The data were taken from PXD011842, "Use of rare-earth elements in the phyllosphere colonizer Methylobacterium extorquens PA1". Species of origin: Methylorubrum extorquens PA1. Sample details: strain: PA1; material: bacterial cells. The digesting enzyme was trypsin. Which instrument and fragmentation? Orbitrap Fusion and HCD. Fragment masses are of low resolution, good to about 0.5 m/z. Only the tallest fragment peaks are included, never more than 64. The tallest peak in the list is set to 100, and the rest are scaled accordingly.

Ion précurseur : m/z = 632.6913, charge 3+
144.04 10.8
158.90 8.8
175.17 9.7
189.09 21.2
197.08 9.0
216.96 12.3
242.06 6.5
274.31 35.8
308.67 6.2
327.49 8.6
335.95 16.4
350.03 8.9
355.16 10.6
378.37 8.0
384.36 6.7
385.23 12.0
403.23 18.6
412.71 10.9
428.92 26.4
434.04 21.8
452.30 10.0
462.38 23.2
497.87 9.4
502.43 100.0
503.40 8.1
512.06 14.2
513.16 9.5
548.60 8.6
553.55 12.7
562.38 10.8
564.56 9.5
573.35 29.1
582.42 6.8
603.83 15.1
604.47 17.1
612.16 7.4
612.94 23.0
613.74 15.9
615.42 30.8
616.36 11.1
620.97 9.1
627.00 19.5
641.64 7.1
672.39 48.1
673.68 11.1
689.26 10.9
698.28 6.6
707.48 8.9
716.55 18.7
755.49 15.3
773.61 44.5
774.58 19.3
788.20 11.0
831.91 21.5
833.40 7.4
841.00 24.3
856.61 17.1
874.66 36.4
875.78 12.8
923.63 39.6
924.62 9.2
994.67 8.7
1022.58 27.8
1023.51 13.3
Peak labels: 175.17: y1 +R | 274.31: y2 +V | 403.23: y3 +E | 502.43: y4 +V | 615.42: y5 +I | 716.55: y6 +T | 773.61: y7 +G | 874.66: y8 +T | 564.56: y11²⁺ +PGV | 612.94: y12²⁺ +P | 573.35: b5 | 672.39: b6 +V | 434.04: b8²⁺ +PP | 923.63: b9 +G | 462.38: b9²⁺ | 1022.58: b10 +V | 512.06: b10²⁺ | 562.38: b11²⁺ +T | 641.64: b13²⁺ +GT | 698.28: b14²⁺ +I | 856.61: y8-H2O | 553.55: b11-H2O²⁺ | 385.23: b7²⁺ or y3-H2O | 627.00: precursor-H2O³⁺ | 503.40: y4 isotope | 616.36: y5 isotope | 774.58: y7 isotope | 875.78: y8 isotope | 924.62: b9 isotope | 1023.51: b10 isotope
Candidate peptides: {"DTSLRVPPGVTGTIVEVR": "very high"}
Calculated monoisotopic mass: 1895.0476 Da | Intensity explained: 63% | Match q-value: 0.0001 | Protein match: DNA-directed RNA polymerase subunit beta (rpoB, A9W8N8) | Measured neutral mass: 1895.052 Da | Order not shown by the fragments: D1-R5